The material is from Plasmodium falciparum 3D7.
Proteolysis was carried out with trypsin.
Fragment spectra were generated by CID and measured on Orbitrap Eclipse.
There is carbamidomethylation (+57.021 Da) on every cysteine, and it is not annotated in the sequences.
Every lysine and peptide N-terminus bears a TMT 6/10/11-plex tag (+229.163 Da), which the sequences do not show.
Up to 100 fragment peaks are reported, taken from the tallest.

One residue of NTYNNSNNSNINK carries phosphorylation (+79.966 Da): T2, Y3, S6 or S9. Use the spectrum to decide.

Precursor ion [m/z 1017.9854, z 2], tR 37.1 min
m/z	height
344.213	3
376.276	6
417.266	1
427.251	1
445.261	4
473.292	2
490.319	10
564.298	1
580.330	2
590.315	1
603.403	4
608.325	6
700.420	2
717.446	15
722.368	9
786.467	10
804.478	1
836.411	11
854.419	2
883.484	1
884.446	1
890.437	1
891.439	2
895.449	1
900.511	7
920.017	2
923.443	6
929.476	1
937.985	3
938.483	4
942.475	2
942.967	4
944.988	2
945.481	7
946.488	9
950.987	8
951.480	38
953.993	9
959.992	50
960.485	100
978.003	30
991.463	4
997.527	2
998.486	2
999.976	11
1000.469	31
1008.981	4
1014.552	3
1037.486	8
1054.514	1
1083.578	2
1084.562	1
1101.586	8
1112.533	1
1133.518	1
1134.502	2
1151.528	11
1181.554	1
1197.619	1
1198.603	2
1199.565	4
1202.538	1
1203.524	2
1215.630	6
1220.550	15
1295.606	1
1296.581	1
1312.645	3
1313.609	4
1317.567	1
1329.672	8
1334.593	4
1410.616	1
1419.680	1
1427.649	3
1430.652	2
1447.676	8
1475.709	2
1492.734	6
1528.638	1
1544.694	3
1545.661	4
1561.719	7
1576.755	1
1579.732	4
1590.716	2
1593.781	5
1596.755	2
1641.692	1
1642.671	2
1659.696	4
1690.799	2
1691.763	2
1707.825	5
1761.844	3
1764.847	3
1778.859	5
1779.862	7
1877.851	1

The site is S9, and the peptide is written NTYNNSNNS[Phospho]NINK. The evidence from b6 at 923.443, b7 at 1037.486 and b8 at 1151.528 fits S9 and not S6. b4 at 722.368, b5 at 836.411 and b8 at 1151.528 can be matched with the modification on S9, but not with it on Y3. The site that agrees with b4 at 722.368, b5 at 836.411 and b8 at 1151.528 is S9 and not T2.

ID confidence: secure, 99%
Fragment ions: 1220.55 b9-H3PO4, 717.45 y4, 1151.53 b8, 836.41 b5, 490.32 y2, 786.47 y5-H3PO4, 722.37 b4, 1101.59 y8-H3PO4, 1329.67 y10-H3PO4, 1447.68 b11-H3PO4, 1037.49 b7, 900.51 y6-H3PO4, 1561.72 b12-H3PO4, 1215.63 y9-H3PO4, 608.33 b3, 1492.73 y11-H3PO4, 923.44 b6, 376.28 y1, 1593.78 y12-H3PO4, 1545.66 b11, 1659.70 b12, 445.26 b2, 1334.59 b10-H3PO4, 1199.57 y8, 1313.61 y9, 603.40 y3, 1008.98 precursor-H2O++, 1427.65 y10, 344.21 b1, 1014.55 y7-H3PO4, 1134.50 b8-NH3, 1691.76 y12, 1590.72 y11, 1642.67 b12-NH3, 998.49 y6, 700.42 y4-NH3, 580.33 a3, 473.29 y2-NH3, 1181.55 y8-H2O, 884.45 y5, 417.27 a2, 1112.53 y7, 427.25 b2-H2O, 590.32 b3-H2O, 895.45 a6, 1295.61 y9-H2O, 1133.52 b8-H2O, 1410.62 y10-NH3, 1528.64 b11-NH3, 1641.69 b12-H2O, 1296.58 y9-NH3